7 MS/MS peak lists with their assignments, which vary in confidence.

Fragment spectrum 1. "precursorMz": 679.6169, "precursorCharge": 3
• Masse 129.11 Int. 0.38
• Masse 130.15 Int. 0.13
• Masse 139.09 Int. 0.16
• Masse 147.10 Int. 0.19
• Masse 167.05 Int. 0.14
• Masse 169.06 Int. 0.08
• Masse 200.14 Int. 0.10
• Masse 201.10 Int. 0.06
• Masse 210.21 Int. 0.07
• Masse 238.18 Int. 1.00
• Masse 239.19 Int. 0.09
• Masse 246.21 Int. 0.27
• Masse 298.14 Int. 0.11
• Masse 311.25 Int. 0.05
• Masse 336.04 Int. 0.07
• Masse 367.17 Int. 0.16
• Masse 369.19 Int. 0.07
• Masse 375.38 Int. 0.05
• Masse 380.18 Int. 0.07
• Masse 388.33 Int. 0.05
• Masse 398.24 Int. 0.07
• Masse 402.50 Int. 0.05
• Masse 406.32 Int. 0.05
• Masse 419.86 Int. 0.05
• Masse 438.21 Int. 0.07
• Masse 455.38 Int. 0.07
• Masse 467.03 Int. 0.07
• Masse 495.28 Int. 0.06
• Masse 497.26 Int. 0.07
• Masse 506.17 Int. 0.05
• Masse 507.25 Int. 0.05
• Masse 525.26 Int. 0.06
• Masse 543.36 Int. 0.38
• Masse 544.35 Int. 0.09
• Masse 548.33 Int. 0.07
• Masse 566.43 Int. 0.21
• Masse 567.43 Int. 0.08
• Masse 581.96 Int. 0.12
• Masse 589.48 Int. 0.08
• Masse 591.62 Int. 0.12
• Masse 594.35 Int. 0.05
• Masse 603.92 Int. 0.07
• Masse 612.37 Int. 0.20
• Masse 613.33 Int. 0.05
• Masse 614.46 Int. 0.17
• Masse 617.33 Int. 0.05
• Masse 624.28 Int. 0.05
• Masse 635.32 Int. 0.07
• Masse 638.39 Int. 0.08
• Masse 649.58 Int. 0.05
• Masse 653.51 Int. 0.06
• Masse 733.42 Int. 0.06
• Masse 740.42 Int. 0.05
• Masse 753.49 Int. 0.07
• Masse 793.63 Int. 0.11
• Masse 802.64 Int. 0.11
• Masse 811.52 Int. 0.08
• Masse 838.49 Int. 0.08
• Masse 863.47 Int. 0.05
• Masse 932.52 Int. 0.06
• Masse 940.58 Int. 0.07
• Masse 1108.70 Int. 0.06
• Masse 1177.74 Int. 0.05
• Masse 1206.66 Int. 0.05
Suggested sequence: S(+79.97)PAEAKS(+79.97)PAEAKS(+79.97)PAEVK
Certainty: 0.99
Elemental formula: C77H132N21O37P3 | Precursor error: -0.8 ppm
Ions assigned: b3-98 = 238.18, y5 = 543.36, y1-18 = 129.11, y2 = 246.21, b6-98 = 566.43, y6-98 = 612.37, y1 = 147.10, b4-98 or b7-98^2 = 367.17, b2-98 = 167.05, y15-98^2 = 802.64, y5 isotope = 544.35, y12-98^2 = 638.39, y7 = 838.49, y8-98 = 811.52, b6-98 isotope = 567.43, b3 = 336.04, y11^2 = 603.92, y9-98 = 940.58, b5-98 = 438.21, y8^2 = 455.38, y11-98 = 1108.70, b7-98 = 733.42, y7-98 = 740.42, y6-98 isotope = 613.33, y7^2 = 419.86, y3 = 375.38, y11 = 1206.66, y8-98^2 = 406.32

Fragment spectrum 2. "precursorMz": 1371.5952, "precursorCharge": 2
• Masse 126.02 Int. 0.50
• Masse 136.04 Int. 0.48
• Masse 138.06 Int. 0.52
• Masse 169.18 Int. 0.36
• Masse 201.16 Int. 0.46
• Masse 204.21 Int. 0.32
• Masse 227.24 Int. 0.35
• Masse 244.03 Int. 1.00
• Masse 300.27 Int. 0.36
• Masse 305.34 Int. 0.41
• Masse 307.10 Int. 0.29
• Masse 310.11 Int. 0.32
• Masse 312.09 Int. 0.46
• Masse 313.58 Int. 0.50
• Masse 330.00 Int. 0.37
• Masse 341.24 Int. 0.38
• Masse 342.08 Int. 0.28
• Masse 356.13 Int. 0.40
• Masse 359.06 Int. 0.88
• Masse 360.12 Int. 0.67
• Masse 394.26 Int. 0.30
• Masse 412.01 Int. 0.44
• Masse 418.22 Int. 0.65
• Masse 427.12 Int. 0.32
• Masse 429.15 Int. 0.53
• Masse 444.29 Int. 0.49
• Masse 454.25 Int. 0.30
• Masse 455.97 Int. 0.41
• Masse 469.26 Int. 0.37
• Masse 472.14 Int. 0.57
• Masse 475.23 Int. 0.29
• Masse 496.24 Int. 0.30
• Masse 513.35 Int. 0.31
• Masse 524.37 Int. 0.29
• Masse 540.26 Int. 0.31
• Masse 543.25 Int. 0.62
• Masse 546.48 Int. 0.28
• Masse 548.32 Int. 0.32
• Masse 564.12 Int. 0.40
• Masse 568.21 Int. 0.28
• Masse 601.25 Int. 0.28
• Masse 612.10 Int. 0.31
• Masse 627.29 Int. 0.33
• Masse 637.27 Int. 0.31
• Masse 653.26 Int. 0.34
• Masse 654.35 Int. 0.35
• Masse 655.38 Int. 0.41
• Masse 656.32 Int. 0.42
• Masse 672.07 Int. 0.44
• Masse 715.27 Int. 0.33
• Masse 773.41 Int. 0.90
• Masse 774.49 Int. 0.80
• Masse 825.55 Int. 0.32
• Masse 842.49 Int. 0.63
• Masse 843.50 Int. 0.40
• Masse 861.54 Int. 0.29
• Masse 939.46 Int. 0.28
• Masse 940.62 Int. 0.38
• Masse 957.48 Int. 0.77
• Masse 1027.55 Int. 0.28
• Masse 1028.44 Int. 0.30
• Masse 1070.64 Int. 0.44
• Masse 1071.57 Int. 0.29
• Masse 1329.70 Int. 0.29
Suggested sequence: not identified

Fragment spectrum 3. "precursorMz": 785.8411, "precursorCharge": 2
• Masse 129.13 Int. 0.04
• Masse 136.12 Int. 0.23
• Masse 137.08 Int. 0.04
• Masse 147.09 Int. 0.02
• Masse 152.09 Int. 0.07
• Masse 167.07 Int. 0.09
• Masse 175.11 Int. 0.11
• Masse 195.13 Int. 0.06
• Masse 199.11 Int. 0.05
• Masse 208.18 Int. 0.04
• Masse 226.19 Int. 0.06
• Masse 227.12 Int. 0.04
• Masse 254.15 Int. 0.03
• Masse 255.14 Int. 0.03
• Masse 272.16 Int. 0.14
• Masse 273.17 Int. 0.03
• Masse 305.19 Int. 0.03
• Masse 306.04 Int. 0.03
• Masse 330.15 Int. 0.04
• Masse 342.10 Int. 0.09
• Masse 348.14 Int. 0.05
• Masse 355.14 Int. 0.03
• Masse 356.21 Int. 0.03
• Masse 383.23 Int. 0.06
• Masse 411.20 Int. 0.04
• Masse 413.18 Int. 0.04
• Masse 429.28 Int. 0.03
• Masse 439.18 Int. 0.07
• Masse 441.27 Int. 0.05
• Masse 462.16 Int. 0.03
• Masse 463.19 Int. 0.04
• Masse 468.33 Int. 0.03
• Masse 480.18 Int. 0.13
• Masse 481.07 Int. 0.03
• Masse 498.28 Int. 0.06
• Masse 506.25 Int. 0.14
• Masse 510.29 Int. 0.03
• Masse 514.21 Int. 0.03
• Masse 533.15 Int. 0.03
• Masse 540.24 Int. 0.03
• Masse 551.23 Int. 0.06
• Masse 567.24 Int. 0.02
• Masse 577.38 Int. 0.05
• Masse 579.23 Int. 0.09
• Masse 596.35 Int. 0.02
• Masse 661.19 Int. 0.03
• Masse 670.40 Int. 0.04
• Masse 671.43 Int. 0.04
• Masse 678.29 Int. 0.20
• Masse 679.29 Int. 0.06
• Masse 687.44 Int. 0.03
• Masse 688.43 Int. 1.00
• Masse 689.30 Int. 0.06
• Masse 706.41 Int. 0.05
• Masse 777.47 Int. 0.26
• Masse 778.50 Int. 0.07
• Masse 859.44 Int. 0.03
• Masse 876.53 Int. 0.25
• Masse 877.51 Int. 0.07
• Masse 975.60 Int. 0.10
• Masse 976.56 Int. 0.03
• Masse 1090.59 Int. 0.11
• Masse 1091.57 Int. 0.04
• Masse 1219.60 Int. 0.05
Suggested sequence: SS(+79.97)PEDVVVTNSSNR
Certainty: 0.75
Alternatives: S(+79.97)SPEDVVVTNSSNR (0.20)
Positional isomers that this scan does not fully resolve.
Ions assigned (top candidate): y7 = 777.47, y8 = 876.53, y6 = 678.29, y2-17 = 272.16, y1 = 175.11, y10 = 1090.59, y9 = 975.60, b5-17 = 579.23, y7 isotope = 778.50, y8 isotope = 877.51, b5-98 = 498.28, y6 isotope = 679.29, b4-98 = 383.23, y11 = 1219.60, y5 = 577.38, y8-17 = 859.44, b2 = 255.14, b3-98 = 254.15, b5 = 596.35

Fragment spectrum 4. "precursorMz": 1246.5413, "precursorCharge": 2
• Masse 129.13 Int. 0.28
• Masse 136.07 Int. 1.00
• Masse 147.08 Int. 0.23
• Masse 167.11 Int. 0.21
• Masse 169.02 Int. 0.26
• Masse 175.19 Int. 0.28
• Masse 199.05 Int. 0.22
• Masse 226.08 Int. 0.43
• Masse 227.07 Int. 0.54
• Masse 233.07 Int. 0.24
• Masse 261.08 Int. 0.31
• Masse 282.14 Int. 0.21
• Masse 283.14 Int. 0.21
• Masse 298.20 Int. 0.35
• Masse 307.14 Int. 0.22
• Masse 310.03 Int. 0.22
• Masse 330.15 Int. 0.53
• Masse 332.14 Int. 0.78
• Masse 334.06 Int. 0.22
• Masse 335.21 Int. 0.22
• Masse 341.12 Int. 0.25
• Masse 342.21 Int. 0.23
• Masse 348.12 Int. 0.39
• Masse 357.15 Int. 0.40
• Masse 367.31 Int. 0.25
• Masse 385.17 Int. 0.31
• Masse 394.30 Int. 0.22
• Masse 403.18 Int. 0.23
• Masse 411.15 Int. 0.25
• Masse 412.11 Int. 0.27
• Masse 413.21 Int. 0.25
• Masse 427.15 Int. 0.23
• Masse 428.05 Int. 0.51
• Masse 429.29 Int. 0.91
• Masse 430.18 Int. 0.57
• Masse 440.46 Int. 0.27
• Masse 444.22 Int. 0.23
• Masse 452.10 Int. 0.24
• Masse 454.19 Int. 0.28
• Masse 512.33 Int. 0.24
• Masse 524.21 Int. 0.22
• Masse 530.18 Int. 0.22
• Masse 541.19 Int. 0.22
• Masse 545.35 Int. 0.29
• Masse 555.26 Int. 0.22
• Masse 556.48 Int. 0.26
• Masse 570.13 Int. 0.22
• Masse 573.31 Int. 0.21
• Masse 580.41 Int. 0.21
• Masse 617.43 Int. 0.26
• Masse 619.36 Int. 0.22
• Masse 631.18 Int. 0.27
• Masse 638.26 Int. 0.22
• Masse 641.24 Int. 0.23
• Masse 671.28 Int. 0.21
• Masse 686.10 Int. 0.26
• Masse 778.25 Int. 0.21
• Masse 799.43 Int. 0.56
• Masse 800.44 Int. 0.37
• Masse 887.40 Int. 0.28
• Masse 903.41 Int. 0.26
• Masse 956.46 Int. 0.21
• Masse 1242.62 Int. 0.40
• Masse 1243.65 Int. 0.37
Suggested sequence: SSSLDMT(+79.97)PYSTPQMSPATTPANK
Certainty: 0.30
Alternatives: SSS(+79.97)LDMTPYSTPQMSPATTPANK (0.25); SSSLDMTPYST(+79.97)PQMSPATTPANK (0.15); S(+79.97)SSLDMTPYSTPQMSPATTPANK (0.10)
Positional isomers that this scan does not fully resolve.
Ions assigned (top candidate): imm(Y) = 136.07, y4 = 429.29, y3 = 332.14, y8 = 799.43, y12 = 1242.62, b4-18 = 357.15, y8 isotope = 800.44, y12 isotope = 1243.65, y2 = 261.08, b2 = 175.19, y1-18 = 129.13, y6 = 631.18, y4-18 = 411.15, y5-18 = 512.33, y1 or a2 = 147.08, y5 = 530.18, y11^2 = 573.31

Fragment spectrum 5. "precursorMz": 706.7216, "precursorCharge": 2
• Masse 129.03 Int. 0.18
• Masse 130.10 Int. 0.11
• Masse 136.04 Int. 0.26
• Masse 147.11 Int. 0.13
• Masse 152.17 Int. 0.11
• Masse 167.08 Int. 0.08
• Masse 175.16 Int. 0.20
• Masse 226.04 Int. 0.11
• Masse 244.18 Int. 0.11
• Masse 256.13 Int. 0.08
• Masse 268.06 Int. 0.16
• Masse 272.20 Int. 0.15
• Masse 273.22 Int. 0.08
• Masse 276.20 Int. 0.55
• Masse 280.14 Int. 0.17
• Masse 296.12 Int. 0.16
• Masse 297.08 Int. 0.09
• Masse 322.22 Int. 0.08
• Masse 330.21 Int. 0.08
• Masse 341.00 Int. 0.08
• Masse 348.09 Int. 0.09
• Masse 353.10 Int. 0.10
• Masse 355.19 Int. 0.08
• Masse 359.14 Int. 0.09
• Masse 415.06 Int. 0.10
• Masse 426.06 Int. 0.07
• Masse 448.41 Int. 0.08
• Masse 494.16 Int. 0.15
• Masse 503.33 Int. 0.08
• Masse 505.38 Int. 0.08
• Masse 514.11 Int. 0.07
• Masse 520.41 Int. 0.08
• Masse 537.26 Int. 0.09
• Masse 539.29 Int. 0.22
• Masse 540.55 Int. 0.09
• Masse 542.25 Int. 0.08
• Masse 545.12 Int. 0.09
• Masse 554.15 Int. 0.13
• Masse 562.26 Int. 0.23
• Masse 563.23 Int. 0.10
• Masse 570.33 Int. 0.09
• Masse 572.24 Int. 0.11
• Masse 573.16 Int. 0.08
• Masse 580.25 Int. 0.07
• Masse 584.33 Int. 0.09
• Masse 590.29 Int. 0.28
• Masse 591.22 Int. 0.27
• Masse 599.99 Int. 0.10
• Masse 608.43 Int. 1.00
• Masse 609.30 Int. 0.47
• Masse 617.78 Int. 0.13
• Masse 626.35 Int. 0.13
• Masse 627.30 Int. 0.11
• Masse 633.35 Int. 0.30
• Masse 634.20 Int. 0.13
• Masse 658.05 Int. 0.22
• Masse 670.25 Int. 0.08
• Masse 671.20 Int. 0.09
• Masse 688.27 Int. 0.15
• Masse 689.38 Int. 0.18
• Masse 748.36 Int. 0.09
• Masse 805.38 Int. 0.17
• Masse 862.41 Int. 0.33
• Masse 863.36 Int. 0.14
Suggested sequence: S(+79.97)SS(+79.97)EGGDAGNDTR
Certainty: 0.35
Alternatives: S(+79.97)S(+79.97)SEGGDAGNDTR (0.35); SS(+79.97)S(+79.97)EGGDAGNDTR (0.30)
Positional isomers that this scan does not fully resolve.
Ions assigned (top candidate): y2 = 276.20, y9 = 862.41, y6 = 633.35, y5 = 562.26, y1 = 175.16, y8 = 805.38, y9 isotope = 863.36, y6 isotope = 634.20, y5 isotope = 563.23, y7 = 748.36, y4 = 505.38

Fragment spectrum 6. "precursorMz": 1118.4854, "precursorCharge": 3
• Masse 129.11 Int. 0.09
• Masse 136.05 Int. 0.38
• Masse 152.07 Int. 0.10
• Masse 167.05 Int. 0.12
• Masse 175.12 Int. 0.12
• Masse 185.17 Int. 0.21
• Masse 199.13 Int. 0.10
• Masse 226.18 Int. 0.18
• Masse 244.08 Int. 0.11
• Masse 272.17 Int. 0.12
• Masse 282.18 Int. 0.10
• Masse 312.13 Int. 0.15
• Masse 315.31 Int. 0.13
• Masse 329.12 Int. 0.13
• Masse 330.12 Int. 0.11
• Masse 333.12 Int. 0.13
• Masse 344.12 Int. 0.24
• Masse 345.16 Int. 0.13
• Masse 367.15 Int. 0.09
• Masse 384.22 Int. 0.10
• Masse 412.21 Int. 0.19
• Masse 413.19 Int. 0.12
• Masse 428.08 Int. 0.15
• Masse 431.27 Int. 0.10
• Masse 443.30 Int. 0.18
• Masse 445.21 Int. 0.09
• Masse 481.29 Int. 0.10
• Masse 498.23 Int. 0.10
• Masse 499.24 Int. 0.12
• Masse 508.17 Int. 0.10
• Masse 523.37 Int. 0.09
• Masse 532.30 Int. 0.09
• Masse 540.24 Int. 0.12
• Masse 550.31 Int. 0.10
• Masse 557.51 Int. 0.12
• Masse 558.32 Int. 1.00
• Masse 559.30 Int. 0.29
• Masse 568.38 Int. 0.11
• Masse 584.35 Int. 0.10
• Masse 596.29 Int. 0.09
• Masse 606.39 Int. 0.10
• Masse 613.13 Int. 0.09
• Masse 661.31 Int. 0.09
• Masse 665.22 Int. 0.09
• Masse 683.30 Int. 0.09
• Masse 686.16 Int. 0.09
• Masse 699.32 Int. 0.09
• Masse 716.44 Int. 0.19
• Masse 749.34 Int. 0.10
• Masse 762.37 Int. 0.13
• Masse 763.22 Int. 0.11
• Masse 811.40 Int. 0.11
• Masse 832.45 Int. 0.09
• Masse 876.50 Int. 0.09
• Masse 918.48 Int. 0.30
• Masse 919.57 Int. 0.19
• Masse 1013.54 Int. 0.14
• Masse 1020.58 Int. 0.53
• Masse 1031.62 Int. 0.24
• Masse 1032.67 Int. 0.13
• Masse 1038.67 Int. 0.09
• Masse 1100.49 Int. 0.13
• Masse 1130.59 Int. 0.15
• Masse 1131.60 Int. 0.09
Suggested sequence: no peptide assigned

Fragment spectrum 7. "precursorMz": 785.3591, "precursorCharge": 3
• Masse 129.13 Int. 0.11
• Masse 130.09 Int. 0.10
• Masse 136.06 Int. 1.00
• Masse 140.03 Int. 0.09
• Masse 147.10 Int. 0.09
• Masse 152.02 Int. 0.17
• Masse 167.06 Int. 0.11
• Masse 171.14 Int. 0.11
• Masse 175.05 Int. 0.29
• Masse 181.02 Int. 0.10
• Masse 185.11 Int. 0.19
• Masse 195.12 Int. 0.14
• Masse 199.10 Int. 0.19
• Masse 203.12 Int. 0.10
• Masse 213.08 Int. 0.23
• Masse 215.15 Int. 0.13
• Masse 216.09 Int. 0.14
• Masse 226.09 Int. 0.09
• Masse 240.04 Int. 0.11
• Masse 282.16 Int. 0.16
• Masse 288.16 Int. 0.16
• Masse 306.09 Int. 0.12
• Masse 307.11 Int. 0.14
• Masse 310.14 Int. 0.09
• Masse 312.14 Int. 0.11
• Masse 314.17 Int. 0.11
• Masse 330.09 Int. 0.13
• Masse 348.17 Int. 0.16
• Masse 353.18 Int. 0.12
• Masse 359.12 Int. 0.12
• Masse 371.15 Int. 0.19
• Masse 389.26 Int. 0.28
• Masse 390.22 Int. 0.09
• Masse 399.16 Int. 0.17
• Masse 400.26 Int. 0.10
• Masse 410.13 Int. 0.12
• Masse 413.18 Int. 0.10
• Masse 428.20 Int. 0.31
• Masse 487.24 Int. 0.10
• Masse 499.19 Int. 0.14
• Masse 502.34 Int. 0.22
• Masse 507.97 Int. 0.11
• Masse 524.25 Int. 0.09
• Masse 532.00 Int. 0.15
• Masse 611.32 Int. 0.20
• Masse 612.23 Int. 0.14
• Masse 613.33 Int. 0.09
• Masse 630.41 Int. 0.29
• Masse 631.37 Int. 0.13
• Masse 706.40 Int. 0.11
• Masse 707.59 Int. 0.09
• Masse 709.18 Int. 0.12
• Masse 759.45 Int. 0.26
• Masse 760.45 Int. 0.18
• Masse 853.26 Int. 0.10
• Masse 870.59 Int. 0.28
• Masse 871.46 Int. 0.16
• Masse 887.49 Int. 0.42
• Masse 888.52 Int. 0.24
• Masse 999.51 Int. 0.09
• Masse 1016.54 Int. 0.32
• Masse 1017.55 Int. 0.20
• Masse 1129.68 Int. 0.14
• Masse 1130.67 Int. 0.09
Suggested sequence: unknown

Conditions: The sample derives from Mus musculus. Measurements were performed with Orbitrap Fusion Lumos as the instrument. Fragment m/z values are accurate only to about 0.5.